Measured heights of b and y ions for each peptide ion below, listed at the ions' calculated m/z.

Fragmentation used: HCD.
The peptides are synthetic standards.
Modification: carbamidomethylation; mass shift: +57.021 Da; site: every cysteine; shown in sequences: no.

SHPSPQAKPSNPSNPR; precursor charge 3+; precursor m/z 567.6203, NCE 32
1067.559 [70] (y10+)
996.522 [50] (y9+)
868.427 [580] (y8+)
833.426 [30] (b8+)
771.374 [40] (y7+)
738.881 [810] (y14++)
705.331 [40] (b7+)
690.355 [130] (y13++)
684.342 [40] (y6+)
646.839 [470] (y12++)
634.294 [20] (b6+)
570.299 [150] (y5+)
534.283 [20] (y10++)
434.717 [80] (y8++)
409.183 [30] (b4+)
272.172 [30] (y2+)
225.098 [1000] (b2+)

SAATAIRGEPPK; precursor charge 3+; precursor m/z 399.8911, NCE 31
867.505 [110] (y8+)
683.383 [60] (y6+)
671.383 [150] (b7+)
555.817 [200] (y11++)
527.282 [120] (y5+)
520.298 [1000] (y10++)
484.780 [450] (y9++)
470.261 [80] (y4+)
434.256 [140] (y8++)
341.218 [880] (y3+)
244.166 [580] (y2+)
230.114 [60] (b3+)
171.113 [50] (y3++)
159.076 [570] (b2+)
147.113 [310] (y1+)

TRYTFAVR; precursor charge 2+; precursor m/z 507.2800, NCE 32
839.441 [300] (b7+)
756.404 [740] (y6+)
740.373 [530] (b6+)
669.336 [150] (b5+)
593.341 [320] (y5+)
522.267 [60] (b4+)
492.293 [210] (y4+)
456.756 [140] (y7++)
421.219 [20] (b3+)
370.690 [40] (b6++)
345.224 [90] (y3+)
335.171 [10] (b5++)
274.187 [50] (y2+)
258.156 [160] (b2+)
175.119 [1000] (y1+)